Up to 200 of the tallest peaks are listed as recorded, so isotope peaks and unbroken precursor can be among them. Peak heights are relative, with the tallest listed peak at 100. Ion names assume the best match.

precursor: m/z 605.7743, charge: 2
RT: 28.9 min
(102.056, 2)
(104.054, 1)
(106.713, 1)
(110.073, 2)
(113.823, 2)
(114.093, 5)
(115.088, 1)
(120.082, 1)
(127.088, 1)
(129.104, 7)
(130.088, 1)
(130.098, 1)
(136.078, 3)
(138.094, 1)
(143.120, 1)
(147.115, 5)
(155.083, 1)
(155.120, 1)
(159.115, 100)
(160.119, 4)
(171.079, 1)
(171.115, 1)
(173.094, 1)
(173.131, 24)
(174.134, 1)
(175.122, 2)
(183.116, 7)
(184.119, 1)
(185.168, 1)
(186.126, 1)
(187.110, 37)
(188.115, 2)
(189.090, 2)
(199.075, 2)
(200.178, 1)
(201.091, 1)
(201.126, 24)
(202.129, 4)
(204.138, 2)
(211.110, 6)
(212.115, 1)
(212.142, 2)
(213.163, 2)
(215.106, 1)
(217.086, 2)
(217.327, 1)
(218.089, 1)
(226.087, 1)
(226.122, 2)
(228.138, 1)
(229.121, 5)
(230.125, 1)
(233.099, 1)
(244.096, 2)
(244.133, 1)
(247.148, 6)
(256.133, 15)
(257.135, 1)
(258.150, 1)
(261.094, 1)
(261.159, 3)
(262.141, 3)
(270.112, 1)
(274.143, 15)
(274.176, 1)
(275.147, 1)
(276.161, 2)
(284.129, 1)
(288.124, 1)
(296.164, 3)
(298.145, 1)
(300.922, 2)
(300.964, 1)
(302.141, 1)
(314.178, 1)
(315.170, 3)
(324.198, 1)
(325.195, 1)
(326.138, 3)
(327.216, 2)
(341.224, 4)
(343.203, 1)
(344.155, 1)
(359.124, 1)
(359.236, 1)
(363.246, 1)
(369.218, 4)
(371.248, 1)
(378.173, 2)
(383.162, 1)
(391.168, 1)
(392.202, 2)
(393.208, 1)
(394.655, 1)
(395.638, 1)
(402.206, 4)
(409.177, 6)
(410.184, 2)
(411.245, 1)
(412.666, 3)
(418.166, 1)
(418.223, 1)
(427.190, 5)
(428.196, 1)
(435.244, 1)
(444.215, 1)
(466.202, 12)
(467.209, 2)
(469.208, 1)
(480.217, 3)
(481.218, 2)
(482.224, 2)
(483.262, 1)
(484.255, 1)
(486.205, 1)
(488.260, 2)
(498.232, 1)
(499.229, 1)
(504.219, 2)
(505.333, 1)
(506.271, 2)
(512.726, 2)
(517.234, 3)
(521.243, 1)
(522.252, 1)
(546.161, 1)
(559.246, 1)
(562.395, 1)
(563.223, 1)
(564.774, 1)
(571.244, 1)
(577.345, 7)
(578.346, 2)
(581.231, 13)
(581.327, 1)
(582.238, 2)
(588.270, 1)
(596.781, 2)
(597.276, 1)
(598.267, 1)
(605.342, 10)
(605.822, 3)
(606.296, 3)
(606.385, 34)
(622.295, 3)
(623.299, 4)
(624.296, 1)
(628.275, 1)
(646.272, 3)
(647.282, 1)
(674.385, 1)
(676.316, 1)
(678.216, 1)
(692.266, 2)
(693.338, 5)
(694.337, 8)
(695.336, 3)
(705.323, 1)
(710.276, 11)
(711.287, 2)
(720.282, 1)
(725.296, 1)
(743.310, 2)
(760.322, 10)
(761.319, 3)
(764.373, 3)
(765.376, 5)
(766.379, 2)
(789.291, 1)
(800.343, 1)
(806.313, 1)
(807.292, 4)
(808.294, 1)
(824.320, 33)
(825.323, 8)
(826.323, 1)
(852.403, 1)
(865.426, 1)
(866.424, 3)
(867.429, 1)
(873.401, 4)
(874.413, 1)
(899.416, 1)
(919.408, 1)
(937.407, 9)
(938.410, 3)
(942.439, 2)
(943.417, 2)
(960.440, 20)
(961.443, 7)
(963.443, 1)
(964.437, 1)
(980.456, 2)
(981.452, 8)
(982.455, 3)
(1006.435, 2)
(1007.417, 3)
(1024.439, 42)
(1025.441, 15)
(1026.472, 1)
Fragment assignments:
ion	m/z
imm. E	102.056
imm. M	104.054
y1-H2O	129.104
y1-NH3	130.088
y1	147.115
a2	159.115
a2 iso1	160.119
int. SL-CO	173.131
int. SL-CO iso1	174.134
int. SL-H2O	183.116
int. SL-H2O iso1	184.119
b2	187.110
b2 iso1	188.115
int. SL	201.126
int. SL iso1	202.129
int. NE-H2O	226.087
int. LN	228.138
int. NE	244.096
y2-H2O	244.133
b3-H2O	256.133
b3-H2O iso1	257.135
y2	262.141
b3	274.143
b3 iso1	275.147
int. SLN	315.170
int. NED	359.124
b4-H2O	369.218
y3-H2O	391.168
y4-CH4SO	402.206
y3	409.177
y3 iso1	410.184
y7^2	412.666
int. SLNE	444.215
y4	466.202
y4 iso1	467.209
y8^2	469.208
b5-H2O	483.262
y9^2	512.726
y5-CH4SO	517.234
y5-H2O	563.223
y5	581.231
y5 iso1	582.238
y6-H2O	692.266
y6	710.276
y7-CH4SO	760.322
y7-CH4SO iso1	761.319
y7-H2O	806.313
y7-NH3	807.292
y7-NH3 iso1	808.294
y7	824.320
y7 iso1	825.323
y7 iso2	826.323
y8	937.407
y8 iso1	938.410
y9-CH4SO	960.440
y9-CH4SO iso1	961.443
y9-H2O	1006.435
y9-NH3	1007.417
y9	1024.439
y9 iso1	1025.441
Top candidate: SVSLNEDGM[Oxidation]DK (confidence 99%)
Chemical formula: C47H79N13O22S | Precursor error: +13.0 ppm | Matched intensity: 63% | Bonds covered: 9 of 10 | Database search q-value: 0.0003 | Protein: Protein translocase subunit SecA (secA, A0A2X0R1Y7) | Residues: 257-267
Probably mixed in: EVDTAATEMNK/2 at m/z 604.79, with b2 229.121, y2 261.159, y3 392.202, y4 521.243, y5 622.295, y6 693.338, y7 764.373, y8 865.426, y9 980.456

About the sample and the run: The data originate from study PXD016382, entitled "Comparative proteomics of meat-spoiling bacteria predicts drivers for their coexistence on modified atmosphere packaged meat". Conditions of this sample: material: bacterial cells; medium: meat simulation medium; time: exponential growth phase. The sample was digested using trypsin. Instrument: Q Exactive HF-X, HCD.